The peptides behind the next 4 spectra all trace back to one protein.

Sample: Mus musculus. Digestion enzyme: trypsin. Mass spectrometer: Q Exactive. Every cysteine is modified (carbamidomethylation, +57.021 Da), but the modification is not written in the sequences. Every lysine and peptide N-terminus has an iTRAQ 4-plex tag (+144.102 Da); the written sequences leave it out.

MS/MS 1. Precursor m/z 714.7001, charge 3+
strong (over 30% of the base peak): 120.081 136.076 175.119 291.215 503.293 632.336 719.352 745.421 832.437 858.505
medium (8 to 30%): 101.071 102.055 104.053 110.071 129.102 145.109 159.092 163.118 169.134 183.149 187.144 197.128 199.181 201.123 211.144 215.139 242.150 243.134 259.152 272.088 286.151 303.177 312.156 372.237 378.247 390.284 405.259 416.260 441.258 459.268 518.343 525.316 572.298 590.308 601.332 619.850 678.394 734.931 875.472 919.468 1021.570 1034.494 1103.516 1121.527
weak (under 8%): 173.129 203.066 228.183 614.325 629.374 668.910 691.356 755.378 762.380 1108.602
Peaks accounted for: 175.119 -> y1 +R | 303.177 -> y2 +Q | 416.260 -> y3 +L | 503.293 -> y4 +S | 632.336 -> y5 +E | 745.421 -> y6 +L | 858.505 -> y7 +I | 1021.570 -> y8 +Y | 1108.602 -> y9 +S | 259.152 -> b1 +N | 372.237 -> b2 +L | 459.268 -> b3 +S | 590.308 -> b4 +M | 719.352 -> b5 +E | 832.437 -> b6 +L | 919.468 -> b7 +S | 1034.494 -> b8 +D | 1121.527 -> b9 +S | 286.151 -> y2-NH3 | 614.325 -> y5-H2O | 441.258 -> b3-H2O | 572.298 -> b4-H2O | 1103.516 -> b9-H2O | 691.356 -> a5 | 173.129 -> int(LS-CO) | 201.123 -> int(LS) | 203.066 -> int(SD) | 215.139 -> int(EL-CO) | 242.150 -> int(LQ) | 243.134 -> int(EL) | 101.071 -> Q immonium | 102.055 -> E immonium | 104.053 -> M immonium | 136.076 -> Y immonium | 145.109 -> cleaved tag
Rank 1: NLSMELSDSYILESLQR (0.99)

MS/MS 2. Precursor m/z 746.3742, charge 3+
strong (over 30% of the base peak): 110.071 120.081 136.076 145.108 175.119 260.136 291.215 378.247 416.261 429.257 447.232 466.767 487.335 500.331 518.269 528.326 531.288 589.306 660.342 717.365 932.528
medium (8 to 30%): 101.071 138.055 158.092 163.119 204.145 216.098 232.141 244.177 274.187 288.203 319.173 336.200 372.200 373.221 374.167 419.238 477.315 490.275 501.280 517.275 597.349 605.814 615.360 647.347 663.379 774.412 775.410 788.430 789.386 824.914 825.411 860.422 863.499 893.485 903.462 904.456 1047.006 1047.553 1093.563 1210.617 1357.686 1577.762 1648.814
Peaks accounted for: 175.119 -> y1 +R | 288.203 -> y2 +I | 416.261 -> y3 +Q | 531.288 -> y4 +D | 932.528 -> y6 +KE | 466.767 -> y6^2 | 1047.553 -> y7 +D | 1210.617 -> y8 +Y | 605.814 -> y8^2 | 1357.686 -> y9 +F | 1648.814 -> y12 +AGY | 824.914 -> y12^2 | 860.422 -> y13^2 +A | 232.141 -> b1 +S | 319.173 -> b2 +S | 447.232 -> b3 +Q | 518.269 -> b4 +A | 589.306 -> b5 +A | 660.342 -> b6 +A | 717.365 -> b7 +G | 158.092 -> y1-NH3 | 204.145 -> a1 | 419.238 -> a3 | 490.275 -> a4 | 216.098 -> int(SQ) | 517.275 -> int(DKE) | 101.071 -> Q immonium | 120.081 -> F immonium | 136.076 -> Y immonium | 145.108 -> cleaved tag | 825.411 -> y12^2+i
Rank 1: SSQAAAGYFYDKEDQIR (0.99)

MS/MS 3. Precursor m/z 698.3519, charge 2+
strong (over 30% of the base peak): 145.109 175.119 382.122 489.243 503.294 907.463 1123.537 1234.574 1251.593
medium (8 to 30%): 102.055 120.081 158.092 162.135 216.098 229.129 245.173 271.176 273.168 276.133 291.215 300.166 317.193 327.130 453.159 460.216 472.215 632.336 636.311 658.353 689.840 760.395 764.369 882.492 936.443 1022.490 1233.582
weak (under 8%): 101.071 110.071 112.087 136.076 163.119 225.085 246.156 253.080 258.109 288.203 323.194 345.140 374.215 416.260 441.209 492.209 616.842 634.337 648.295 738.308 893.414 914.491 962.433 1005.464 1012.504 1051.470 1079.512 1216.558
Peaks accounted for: 175.119 -> y1 +R | 288.203 -> y2 +L | 416.260 -> y3 +Q | 503.294 -> y4 +S | 632.336 -> y5 +E | 760.395 -> y6 +Q | 907.463 -> y7 +F | 1022.490 -> y8 +D | 1123.537 -> y9 +T | 273.168 -> b1 +Q | 374.215 -> b2 +T | 489.243 -> b3 +D | 636.311 -> b4 +F | 764.369 -> b5 +Q | 893.414 -> b6 +E | 158.092 -> y1-NH3 | 271.176 -> y2-NH3 | 1005.464 -> y8-NH3 | 472.215 -> b3-NH3 | 962.433 -> b7-H2O | 245.173 -> a1 | 689.840 -> parent-NH3^2 | 216.098 -> int(SQ) | 258.109 -> int(QE) | 276.133 -> int(FQ) | 327.130 -> int(QES-H2O) | 345.140 -> int(QES) | 492.209 -> int(TDFQ) | 101.071 -> Q immonium | 102.055 -> E immonium | 112.087 -> R-NH3 immonium | 120.081 -> F immonium | 145.109 -> cleaved tag
Rank 1: QTDFQESQLR (0.99)

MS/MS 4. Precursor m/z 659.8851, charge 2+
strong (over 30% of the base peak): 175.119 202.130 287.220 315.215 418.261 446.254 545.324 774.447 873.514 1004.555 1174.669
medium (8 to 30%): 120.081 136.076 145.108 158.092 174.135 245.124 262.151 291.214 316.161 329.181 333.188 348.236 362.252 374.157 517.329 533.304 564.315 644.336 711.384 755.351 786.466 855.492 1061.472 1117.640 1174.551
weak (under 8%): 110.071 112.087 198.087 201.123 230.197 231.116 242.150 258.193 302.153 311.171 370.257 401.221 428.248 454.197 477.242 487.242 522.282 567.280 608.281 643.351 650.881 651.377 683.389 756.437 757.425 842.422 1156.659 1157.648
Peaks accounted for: 175.119 -> y1 +R | 262.151 -> y2 +S | 333.188 -> y3 +A | 533.304 -> y5 +SI | 774.447 -> y7 +LQ | 1004.555 -> y9 +MV | 1117.640 -> y10 +L | 202.130 -> b1 +G | 315.215 -> b2 +L | 446.254 -> b3 +M | 545.324 -> b4 +V | 786.466 -> b6 +LQ | 158.092 -> y1-NH3 | 245.124 -> y2-NH3 | 316.161 -> y3-NH3 | 643.351 -> y6-H2O | 644.336 -> y6-NH3 | 756.437 -> y7-H2O | 757.425 -> y7-NH3 | 428.248 -> b3-H2O | 855.492 -> b7-H2O | 174.135 -> a1 | 287.220 -> a2 | 418.261 -> a3 | 517.329 -> a4 | 650.881 -> parent-H2O^2 | 651.377 -> parent-NH3^2 | 201.123 -> int(SI) | 231.116 -> int(MV) | 242.150 -> int(LQ) | 311.171 -> int(LQS-H2O) | 329.181 -> int(LQS) | 112.087 -> R-NH3 immonium | 145.108 -> cleaved tag
Rank 1: GLMVLQSIASR (0.99)

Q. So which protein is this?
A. Coiled-coil domain-containing protein 27 (Ccdc27, Q3V036).

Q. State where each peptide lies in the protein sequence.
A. GLMVLQSIASR (20-30), SSQAAAGYFYDKEDQIR (51-67), QTDFQESQLR (432-441), NLSMELSDSYILESLQR (584-600).

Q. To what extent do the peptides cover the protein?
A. In residues: 55 of 639, or 9%.